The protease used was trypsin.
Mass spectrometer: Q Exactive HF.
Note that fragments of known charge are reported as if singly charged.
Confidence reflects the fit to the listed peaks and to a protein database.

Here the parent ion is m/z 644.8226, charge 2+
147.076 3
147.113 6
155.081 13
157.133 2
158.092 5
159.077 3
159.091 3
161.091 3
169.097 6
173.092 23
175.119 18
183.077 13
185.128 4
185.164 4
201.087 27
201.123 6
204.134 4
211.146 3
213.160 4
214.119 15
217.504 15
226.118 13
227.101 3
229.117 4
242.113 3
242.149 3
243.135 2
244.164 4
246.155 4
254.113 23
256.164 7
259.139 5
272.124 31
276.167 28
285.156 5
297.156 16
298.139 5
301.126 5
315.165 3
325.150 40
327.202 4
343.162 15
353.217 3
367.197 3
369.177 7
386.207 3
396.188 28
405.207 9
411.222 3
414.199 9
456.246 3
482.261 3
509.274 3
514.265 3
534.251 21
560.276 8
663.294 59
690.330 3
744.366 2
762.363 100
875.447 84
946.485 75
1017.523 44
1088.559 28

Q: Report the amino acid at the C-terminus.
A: Arginine, symbol R.

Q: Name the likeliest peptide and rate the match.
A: EAAAALVEEETR
Conf.: confident
Competing matches: none found

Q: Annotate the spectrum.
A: y6 = 762.363, y7 = 875.447, y8 = 946.485, y5 = 663.294, y9 = 1017.523, b4-H2O = 325.150, b3 = 272.124, y10 = 1088.559, y2 = 276.167, b5-H2O = 396.188, b2 = 201.087, a2 = 173.092, b3-H2O = 254.113, y4 = 534.251, y1 = 175.119, b4 = 343.162, internal-AAA = 214.119, b2-H2O = 183.077, b5 = 414.199, y3 = 405.207, internal-AAL = 256.164, internal-VE-CO = 201.123, y1-NH3 = 158.092, y2-NH3 = 259.139, internal-AAAA = 285.156, internal-VE = 229.117, internal-AAAL = 327.202, internal-LV = 213.160, internal-LV-CO = 185.164, internal-AL = 185.128, a4 = 315.165, a5 = 386.207, internal-AL-CO = 157.133

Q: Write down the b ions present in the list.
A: b2, b3, b4 and b5.

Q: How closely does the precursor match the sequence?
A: The mass error is 0.0 ppm, as the calculated m/z is 644.8226.